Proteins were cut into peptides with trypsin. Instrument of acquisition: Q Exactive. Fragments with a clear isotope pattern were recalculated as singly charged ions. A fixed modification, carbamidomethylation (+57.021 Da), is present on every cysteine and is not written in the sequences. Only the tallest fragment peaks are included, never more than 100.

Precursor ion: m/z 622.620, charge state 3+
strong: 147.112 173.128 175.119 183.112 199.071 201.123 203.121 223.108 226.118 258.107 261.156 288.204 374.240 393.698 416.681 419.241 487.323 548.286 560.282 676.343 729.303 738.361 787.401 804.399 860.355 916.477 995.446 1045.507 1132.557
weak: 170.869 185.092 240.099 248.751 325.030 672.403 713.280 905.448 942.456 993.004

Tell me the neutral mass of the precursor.
With 1.00728 as the proton mass, (m/z − 1.00728) × 3 = 1864.838 Da.

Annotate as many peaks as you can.
y1 +R: 175.119
y2 +I: 288.204
y3 +M: 419.241
y4 +E: 548.286
y5 +Q: 676.343
y6 +Q: 804.399
y7 +T: 905.448
b6: 713.280
b7 +F: 860.355
y6-H2O 2+: 393.698
a2: 203.121

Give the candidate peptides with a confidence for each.
MVQHCGFTTQQEMIR [0.99]